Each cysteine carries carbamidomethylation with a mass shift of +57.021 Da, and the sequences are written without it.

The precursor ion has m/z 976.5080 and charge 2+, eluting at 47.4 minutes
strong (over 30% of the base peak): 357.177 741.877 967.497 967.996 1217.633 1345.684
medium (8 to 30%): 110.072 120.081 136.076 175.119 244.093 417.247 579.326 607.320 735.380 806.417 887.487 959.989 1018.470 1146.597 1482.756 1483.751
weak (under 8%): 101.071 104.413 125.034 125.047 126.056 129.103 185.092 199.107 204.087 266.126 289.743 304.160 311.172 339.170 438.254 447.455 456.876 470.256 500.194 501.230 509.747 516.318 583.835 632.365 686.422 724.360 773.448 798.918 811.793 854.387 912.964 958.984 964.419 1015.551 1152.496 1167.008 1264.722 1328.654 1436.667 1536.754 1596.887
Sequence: ENLLHQAMQNSGIVLER, 0.99
Modifications: none | Molecular formula: C82H138N26O27S | Calculated monoisotopic mass: 1950.9945 Da | Matched intensity: 72% | Bond coverage: 14 of 16 | Order taken from the database: E1-N2, G12-I13
Ion assignments: 101.071: Imm-Q, 110.072: Imm-H, 175.119: y_1+, 244.093: b_2+, 266.126: internal HQ, 304.160: y_2+, 339.170: b_3-H2O+, 357.177: b_3+, 417.247: y_3+, 470.256: b_4+, 516.318: y_4+, 579.326: a_5+, 607.320: b_5+, 686.422: y_6+, 735.380: b_6+, 741.877: y_13++, 773.448: y_7+, 806.417: b_7+, 887.487: y_8+, 967.497: prec-H2O++, 967.996: prec-NH3++, 1015.551: y_9+, 1146.597: y_10+, 1217.633: y_11+, 1328.654: y_12-NH3+, 1345.684: y_12+, 1482.756: y_13+, 1483.751: y_13+ isotope

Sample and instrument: The sample was taken from Homo sapiens. Conditions of this sample: strain: HEK293T; medium: DMEM with 10% fetal calf serum and 2 mM glutamine; method: Q Exactive, HCD, label-free. The protein sample was treated with trypsin for digestion. Fragmentation method: HCD.